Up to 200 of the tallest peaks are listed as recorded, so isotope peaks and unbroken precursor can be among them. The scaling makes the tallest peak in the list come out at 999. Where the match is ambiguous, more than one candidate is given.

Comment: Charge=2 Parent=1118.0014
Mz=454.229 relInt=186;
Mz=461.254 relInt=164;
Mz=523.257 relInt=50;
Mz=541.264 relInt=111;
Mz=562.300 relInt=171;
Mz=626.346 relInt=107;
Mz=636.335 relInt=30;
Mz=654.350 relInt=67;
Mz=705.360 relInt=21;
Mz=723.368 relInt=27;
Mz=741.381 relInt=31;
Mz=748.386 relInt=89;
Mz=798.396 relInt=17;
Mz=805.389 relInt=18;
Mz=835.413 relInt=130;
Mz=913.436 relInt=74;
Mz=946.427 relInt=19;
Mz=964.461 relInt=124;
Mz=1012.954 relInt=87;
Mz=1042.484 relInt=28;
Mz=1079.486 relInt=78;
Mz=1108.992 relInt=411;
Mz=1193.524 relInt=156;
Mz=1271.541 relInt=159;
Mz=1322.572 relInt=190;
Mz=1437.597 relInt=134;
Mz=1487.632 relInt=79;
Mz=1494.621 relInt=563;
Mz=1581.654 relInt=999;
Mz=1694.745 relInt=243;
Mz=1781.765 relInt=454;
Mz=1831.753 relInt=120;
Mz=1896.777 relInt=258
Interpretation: (-17.03)-QVKDSLSGDENDESWTGWAK
Estimated confidence: 0.99
Molecular formula: C96H139N25O37
Mass error: +5.3 ppm
Neutral mass: 2233.988 Da
Residues whose order the peaks leave open: Q1-V2, W18-K20
Ion assignments: 461.254 y4, 562.300 y5, 748.386 y6, 835.413 y7, 964.461 y8, 1079.486 y9, 1193.524 y10, 1322.572 y11, 1437.597 y12, 1494.621 y13, 1581.654 y14, 1694.745 y15, 1781.765 y16, 1896.777 y17, 1012.954 y18²⁺, 454.229 b4, 541.264 b5, 654.350 b6, 741.381 b7, 798.396 b8, 913.436 b9, 1042.484 b10, 1271.541 b12, 1487.632 b14, 1831.753 b17, 523.257 b5-H2O, 636.335 b6-H2O, 723.368 b7-H2O, 1108.992 parent-H2O²⁺

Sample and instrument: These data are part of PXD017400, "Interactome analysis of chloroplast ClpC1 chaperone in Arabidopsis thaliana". This one is from Arabidopsis thaliana. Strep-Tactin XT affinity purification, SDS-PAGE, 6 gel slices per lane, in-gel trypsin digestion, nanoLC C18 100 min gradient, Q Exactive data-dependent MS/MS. The protease used was trypsin. For these measurements the instrument was Q Exactive.